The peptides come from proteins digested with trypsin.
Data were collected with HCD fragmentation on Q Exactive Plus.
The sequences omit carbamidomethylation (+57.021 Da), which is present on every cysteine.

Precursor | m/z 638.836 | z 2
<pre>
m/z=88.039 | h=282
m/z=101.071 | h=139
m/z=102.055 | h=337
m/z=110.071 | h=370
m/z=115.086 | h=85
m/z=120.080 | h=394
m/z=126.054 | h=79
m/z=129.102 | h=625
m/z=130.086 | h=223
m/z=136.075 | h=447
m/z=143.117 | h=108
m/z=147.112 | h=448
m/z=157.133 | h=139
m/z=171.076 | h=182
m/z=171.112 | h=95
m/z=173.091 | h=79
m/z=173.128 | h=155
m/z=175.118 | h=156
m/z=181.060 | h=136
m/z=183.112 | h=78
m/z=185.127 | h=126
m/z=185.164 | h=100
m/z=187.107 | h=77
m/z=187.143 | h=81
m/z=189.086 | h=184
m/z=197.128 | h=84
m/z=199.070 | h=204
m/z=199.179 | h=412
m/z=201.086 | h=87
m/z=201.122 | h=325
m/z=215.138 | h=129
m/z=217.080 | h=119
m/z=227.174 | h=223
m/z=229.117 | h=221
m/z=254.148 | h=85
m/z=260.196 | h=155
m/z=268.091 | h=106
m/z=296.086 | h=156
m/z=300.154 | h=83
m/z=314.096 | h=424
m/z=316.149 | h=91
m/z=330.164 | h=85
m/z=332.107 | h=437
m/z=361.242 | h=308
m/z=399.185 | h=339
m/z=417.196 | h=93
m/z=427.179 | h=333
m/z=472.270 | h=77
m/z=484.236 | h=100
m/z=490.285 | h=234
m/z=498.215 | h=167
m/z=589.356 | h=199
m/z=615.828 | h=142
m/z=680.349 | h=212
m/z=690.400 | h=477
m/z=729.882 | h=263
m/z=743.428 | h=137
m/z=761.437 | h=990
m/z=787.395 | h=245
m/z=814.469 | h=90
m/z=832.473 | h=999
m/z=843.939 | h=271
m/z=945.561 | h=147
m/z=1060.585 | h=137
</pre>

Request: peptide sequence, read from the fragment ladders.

At charge 2+, a precursor m/z of 638.836 gives a neutral mass of 1275.657 Da.

y fragments, read from the C-terminus, starting with one water and one proton (19.018):
y1 147.112: +128.094 = K
y2 260.196: +113.084 = L/I
y3 361.242: +101.046 = T
y4 490.285: +129.043 = E
y5 589.356: +99.071 = V
y6 690.400: +101.044 = T
y7 761.437: +71.037 = A
y8 832.473: +71.036 = A
y9 945.561: +113.088 = L/I
y10 1060.585: +115.024 = D
Whole peptide (MH+) minus the last y ion: 216.08 = perhaps D + T, or E + S (order unknown)

b series from the N-terminal end, starting value H+ (1.007):
b2 217.080: +216.073 = perhaps D + T, or E + S (order unknown)
b3 332.107: +115.027 = D

That gives <216.073>DLAATVETLK; these steps do not settle the rest. Each L may be isoleucine.

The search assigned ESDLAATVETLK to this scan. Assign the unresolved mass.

The gap of 216.073 is ES, calculated 216.075.
Whole peptide: calculated 1275.656 Da, measured 1275.657.

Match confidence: 99%
What each peak is: 88.039 = D immonium | 102.055 = a1 | 129.102 = y1-H2O | 130.086 = y1-NH3 | 147.112 = y1 | 157.133 = internal-LA-CO | 173.091 = internal-AT | 173.128 = internal-TV-CO | 183.112 = internal-TV-H2O | 185.127 = internal-LA | 187.143 = internal-TL-CO | 189.086 = a2 | 197.128 = internal-TL-H2O | 199.070 = b2-H2O | 201.122 = internal-TV | 215.138 = internal-TL | 217.080 = b2 | 229.117 = internal-DL | 260.196 = y2 | 300.154 = internal-DLA | 314.096 = b3-H2O | 316.149 = internal-SDL | 330.164 = internal-TVE | 332.107 = b3 | 361.242 = y3 | 427.179 = b4-H2O | 472.270 = y4-H2O | 490.285 = y4 | 498.215 = b5-H2O | 589.356 = y5 | 690.400 = y6 | 743.428 = y7-H2O | 761.437 = y7 | 814.469 = y8-H2O | 832.473 = y8 | 945.561 = y9 | 1060.585 = y10